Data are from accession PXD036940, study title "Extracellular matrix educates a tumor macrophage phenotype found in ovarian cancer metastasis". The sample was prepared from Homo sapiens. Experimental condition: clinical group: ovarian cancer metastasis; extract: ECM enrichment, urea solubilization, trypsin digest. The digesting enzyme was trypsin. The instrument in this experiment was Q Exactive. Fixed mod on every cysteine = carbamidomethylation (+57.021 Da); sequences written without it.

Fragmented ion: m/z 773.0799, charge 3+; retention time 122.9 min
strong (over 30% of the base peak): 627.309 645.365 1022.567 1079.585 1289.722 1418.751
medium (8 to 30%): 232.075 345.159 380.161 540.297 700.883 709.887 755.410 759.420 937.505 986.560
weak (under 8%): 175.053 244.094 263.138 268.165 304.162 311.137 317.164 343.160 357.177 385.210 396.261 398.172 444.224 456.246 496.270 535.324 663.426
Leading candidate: [Carbamyl]-MGLVDQLVEPLGPGLKPPEER (prob. 85%)
PTMs: carbamylation on the N-terminus
Precursor mass error: +1.3 ppm
Explained intensity: 84%
Organism: Homo sapiens
Neutral mass: 2316.218 Da
Residues the ladder does not order: D5-L7, P10-L11, P13-L15, P17-E19, E20-R21
Explained peaks:
1289.722: y12
645.365: y12++
627.309: y5
1022.567: y9
1079.585: y10
759.420: y14++
937.505: y17++
700.883: y13-H2O++
345.159: b3
709.887: y13++
755.410: y6
232.075: b2
540.297: y10++
317.164: a3
456.246: int. LVDQ
357.177: int. DQL
535.324: int. PLGPGL
304.162: y2
343.160: int. VDQ
244.094: int. DQ
444.224: b4
396.261: int. PGLK
175.053: b1
385.210: int. GLVD
268.165: int. PLG